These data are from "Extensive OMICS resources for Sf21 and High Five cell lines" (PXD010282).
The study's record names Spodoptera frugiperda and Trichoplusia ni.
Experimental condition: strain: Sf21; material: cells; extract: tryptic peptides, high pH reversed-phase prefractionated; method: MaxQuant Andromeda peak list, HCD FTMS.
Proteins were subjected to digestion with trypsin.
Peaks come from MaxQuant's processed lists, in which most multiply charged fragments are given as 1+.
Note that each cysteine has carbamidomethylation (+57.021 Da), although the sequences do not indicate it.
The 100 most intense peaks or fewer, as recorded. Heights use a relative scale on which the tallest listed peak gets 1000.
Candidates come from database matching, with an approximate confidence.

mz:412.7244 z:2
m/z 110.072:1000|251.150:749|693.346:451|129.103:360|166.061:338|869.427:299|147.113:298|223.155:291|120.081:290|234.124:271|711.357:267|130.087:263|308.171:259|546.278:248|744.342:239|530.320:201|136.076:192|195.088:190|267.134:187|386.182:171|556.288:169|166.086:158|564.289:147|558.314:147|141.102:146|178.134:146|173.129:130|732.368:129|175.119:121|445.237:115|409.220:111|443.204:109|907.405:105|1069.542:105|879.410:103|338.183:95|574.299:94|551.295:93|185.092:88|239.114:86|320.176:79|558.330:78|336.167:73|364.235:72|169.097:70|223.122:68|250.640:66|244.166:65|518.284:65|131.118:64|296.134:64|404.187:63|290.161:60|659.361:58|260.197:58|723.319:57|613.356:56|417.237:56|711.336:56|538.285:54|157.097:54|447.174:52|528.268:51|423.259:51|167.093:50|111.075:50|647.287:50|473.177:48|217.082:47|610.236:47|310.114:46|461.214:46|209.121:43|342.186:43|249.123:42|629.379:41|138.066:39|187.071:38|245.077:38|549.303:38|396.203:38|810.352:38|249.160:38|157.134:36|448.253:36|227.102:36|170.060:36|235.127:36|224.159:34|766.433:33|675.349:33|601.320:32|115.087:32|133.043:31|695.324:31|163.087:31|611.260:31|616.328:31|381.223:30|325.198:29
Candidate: LHLGHTF (99%)
Modifications: none
Chemical formula: C39H57N11O9
Theoretical neutral mass: 823.4341 Da
Error: +0.2 ppm
Matched intensity: 42%
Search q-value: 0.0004
Measured neutral mass: 823.434 Da
Peptide ends: one end was not made by the enzyme
Order not shown by the fragments: G4-H5
Peaks accounted for: 110.072 imm(H); 111.075 imm(H) 13C; 120.081 imm(F); 166.086 y1; 223.155 a2; 224.159 a2 13C; 249.123 y2-H2O; 251.150 b2; 267.134 y2; 296.134 internal GHT; 308.171 internal HLG; 364.235 b3; 386.182 y3-H2O; 409.220 internal LGHT; 443.204 y4-H2O; 461.214 y4; 530.320 a5; 556.288 y5-H2O; 558.314 b5; 574.299 y5; 659.361 b6; 693.346 y6-H2O; 711.357 y6